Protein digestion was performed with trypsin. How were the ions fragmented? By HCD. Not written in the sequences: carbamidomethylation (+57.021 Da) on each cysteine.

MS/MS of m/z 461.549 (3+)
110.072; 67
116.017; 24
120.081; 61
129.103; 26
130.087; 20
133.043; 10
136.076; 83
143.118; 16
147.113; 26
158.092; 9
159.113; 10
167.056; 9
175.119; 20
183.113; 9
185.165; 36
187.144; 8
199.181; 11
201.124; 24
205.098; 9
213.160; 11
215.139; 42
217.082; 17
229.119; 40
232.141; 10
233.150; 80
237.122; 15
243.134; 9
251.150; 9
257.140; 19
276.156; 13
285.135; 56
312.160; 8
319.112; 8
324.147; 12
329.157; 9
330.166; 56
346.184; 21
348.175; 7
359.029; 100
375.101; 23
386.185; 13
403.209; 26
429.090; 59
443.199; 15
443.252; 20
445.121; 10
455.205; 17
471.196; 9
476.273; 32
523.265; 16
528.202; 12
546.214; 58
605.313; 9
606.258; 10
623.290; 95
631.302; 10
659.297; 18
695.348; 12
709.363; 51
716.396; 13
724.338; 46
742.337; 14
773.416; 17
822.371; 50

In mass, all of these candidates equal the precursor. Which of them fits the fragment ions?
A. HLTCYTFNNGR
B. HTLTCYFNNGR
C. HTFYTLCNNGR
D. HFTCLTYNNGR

Select D (HFTCLTYNNGR).

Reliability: 99%
Assigned peaks:
- y(5), 623.290
- imm Y, 136.076
- imm H, 110.072
- imm F, 120.081
- b(4), 546.214
- b(2), 285.135
- y(6), 724.338
- y(3), 346.184
- y(1), 175.119
- a(2), 257.140
- b(5), 659.297
- y(4)-NH3, 443.199
- b(6)-H2O, 742.337
- b(3), 386.185
- b(4)-H2O, 528.202
- y(5)-NH3, 606.258
- y(2), 232.141
- a(5), 631.302
- imm C(cam), 133.043
- y(1)-NH3, 158.092
- y(3)-NH3, 329.157